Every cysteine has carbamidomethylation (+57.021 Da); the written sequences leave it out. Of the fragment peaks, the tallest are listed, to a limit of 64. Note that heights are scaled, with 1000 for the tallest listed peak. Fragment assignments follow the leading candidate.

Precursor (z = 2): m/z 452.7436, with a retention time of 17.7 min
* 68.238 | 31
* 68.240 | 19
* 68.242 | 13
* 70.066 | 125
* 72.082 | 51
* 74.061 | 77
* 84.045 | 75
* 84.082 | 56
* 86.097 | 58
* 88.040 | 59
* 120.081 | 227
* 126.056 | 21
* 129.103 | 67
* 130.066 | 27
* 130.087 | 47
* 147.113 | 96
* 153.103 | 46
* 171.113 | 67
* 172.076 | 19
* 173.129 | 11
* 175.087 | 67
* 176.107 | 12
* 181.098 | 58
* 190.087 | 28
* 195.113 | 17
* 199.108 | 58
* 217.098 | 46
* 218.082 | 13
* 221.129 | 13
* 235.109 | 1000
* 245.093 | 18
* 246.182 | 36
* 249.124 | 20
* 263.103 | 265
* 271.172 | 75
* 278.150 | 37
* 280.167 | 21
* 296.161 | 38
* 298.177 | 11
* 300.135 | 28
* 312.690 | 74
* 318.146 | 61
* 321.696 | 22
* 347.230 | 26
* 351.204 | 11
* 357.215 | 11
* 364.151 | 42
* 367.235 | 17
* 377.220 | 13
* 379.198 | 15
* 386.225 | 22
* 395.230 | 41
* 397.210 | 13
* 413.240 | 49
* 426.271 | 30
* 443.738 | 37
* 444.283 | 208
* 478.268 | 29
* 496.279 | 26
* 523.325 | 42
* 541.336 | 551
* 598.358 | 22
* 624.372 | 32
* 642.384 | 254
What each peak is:
* 147.11 = y1+ +K
* 246.18 = y2+ +V
* 347.23 = y3+ +T
* 444.28 = y4+ +P
* 541.34 = y5+ +P
* 271.17 = y5++
* 642.38 = y6+ +T
* 321.70 = y6++
* 395.23 = y7++ +F
* 263.10 = b2+ +DF
* 364.15 = b3+ +T
* 129.10 = y1-H2O+
* 130.09 = y1-NH3+
* 426.27 = y4-H2O+
* 523.33 = y5-H2O+
* 624.37 = y6-H2O+
* 312.69 = y6-H2O++
* 386.23 = y7-H2O++
* 245.09 = b2-H2O+
* 88.04 = a1+
* 235.11 = a2+
* 443.74 = prec-H2O++
* 171.11 = TP-CO internal
* 181.10 = TP-H2O internal
* 195.11 = PP internal
* 199.11 = TP internal
* 221.13 = FT-CO internal
* 249.12 = FT internal
* 278.15 = TPP-H2O internal
* 280.17 = PTV-H2O internal
* 296.16 = TPP internal
* 298.18 = PTV internal
* 397.21 = TPPT internal
* 70.07 = Imm-P
* 72.08 = Imm-V
* 74.06 = Imm-T
* 84.08 = Imm-K-NH3
* 120.08 = Imm-F
Proposed sequence: DFTPPTVK
Estimated probability: 99%
Modifications: none
Calculated mass: 903.4702 Da
Intensity explained: 84%
Bond coverage: 7 of 7
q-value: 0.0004
Stretches of unproven order: none

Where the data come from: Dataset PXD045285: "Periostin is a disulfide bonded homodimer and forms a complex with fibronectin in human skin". The analysed material came from Homo sapiens. Recorded for this sample: material: pulmonary fibroblasts; fraction: gel band 7; extract: silver-stained gel band, in-gel tryptic digest. The peptides come from proteins digested with trypsin. The instrument was Orbitrap Eclipse, and the fragmentation method was HCD.